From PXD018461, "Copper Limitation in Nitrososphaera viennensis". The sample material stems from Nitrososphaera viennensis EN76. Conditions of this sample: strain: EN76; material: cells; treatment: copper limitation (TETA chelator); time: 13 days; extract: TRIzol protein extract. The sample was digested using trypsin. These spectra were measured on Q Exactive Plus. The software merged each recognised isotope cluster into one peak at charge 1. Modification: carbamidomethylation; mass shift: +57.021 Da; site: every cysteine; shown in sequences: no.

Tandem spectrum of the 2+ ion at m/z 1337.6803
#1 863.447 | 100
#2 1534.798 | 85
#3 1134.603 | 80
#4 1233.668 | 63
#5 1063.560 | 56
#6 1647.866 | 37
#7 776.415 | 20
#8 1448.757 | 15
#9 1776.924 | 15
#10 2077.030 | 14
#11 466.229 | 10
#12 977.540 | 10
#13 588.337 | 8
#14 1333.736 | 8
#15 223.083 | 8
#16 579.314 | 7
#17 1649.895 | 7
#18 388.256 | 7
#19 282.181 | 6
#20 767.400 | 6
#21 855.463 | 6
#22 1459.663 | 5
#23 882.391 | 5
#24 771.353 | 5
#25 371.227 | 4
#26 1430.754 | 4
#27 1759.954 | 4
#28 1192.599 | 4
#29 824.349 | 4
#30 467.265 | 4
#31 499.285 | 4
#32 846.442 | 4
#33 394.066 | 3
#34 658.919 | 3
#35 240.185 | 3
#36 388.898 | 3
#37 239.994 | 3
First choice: VSLANNGDQQLSDVVASISSTAEQIK, probability 0.90
Mods: none
Error: +0.1 ppm
Share of listed intensity explained: 78%
Bond coverage: 11 of 25
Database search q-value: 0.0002
Taxon: Nitrososphaera viennensis
Precursor neutral mass: 2673.346 Da
Residues whose order the peaks leave open: V1-A4, N5-D8, S12-V14, S17-I18, S20-T21, A22-E23, Q24-K26
What each peak is:
#1 863.447 | 100 <y8>
#2 1534.798 | 85 <y15>
#3 1134.603 | 80 <y11>
#4 1233.668 | 63 <y12>
#5 1063.560 | 56 <y10>
#6 1647.866 | 37 <y16>
#7 776.415 | 20 <y7>
#8 1448.757 | 15 <unknown>
#9 1776.924 | 15 <unknown>
#10 2077.030 | 14 <unknown>
#11 466.229 | 10 <unknown>
#12 977.540 | 10 <unknown>
#13 588.337 | 8 <y5>
#14 1333.736 | 8 <unknown>
#15 223.083 | 8 <unknown>
#16 579.314 | 7 <unknown>
#17 1649.895 | 7 <unknown>
#18 388.256 | 7 <y3>
#19 282.181 | 6 <b3-H2O>
#20 767.400 | 6 <unknown>
#21 855.463 | 6 <unknown>
#22 1459.663 | 5 <unknown>
#23 882.391 | 5 <b9-NH3>
#24 771.353 | 5 <b8>
#25 371.227 | 4 <b4>
#26 1430.754 | 4 <y14-NH3>
#27 1759.954 | 4 <unknown>
#28 1192.599 | 4 <unknown>
#29 824.349 | 4 <unknown>
#30 467.265 | 4 <b5-H2O>
#31 499.285 | 4 <y4-H2O>
#32 846.442 | 4 <unknown>
#33 394.066 | 3 <unknown>
#34 658.919 | 3 <unknown>
#35 240.185 | 3 <unknown>
#36 388.898 | 3 <unknown>
#37 239.994 | 3 <unknown>